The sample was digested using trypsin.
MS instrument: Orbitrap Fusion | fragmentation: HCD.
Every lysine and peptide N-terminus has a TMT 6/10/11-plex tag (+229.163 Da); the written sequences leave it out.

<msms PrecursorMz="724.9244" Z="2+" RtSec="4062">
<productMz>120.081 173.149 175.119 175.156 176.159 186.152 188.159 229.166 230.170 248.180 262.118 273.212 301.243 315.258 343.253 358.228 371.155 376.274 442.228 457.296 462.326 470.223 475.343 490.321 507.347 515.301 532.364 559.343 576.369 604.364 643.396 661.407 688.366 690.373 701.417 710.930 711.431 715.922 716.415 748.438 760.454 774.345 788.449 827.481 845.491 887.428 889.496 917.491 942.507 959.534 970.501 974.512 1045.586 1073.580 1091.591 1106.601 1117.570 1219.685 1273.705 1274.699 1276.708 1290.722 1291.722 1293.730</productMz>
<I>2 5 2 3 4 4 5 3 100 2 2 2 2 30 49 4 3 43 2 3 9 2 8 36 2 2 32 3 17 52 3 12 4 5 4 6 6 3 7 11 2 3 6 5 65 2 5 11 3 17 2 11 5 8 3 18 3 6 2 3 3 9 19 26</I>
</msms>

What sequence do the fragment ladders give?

The precursor ion (m/z 724.9244, charge 2+) has a neutral mass of 1447.834 Da.

y series (read from the C-terminus; start 19.018, water plus a proton):
y1 376.274: +357.256 = K(+229.16)
y2 475.343: +99.069 = V
y3 532.364: +57.021 = G
y4 661.407: +129.043 = E
y5 748.438: +87.031 = S
y6 845.491: +97.053 = P
y7 959.534: +114.043 = N
y8 1106.601: +147.067 = F
How far from the last y ion to MH+? 342.24 = L/I with the terminal +229.16

Stepping through the b ions from the N-terminus, beginning from a proton (1.007):
b1 343.253: +342.246 = L/I with the terminal +229.16
b2 490.321: +147.068 = F
b3 604.364: +114.043 = N
b4 701.417: +97.053 = P
b5 788.449: +87.032 = S
b6 917.491: +129.042 = E
b7 974.512: +57.021 = G
b8 1073.580: +99.068 = V
MH+ less water exceeds the last b ion by 357.25, corresponding to K(+229.16)

So the match is LFNPSEGVK, and its mass works out to 1447.844 Da. The mass differences alone cannot distinguish L from I.

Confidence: 0.99
Explained peaks: 376.274 y1, 475.343 y2, 532.364 y3, 661.407 y4, 748.438 y5, 845.491 y6, 959.534 y7, 1106.601 y8, 343.253 b1, 490.321 b2, 604.364 b3, 701.417 b4, 788.449 b5, 917.491 b6, 974.512 b7, 1073.580 b8, 643.396 y4-H2O, 827.481 y6-H2O, 942.507 y7-NH3, 315.258 a1, 462.326 a2, 576.369 a3, 760.454 a5, 889.496 a6, 1045.586 a8, 715.922 parent-H2O²⁺, 716.415 parent-NH3²⁺, 262.118 FN internal, 371.155 PSEG internal, 470.223 PSEGV internal, 120.081 immonium F, 230.170 intact tag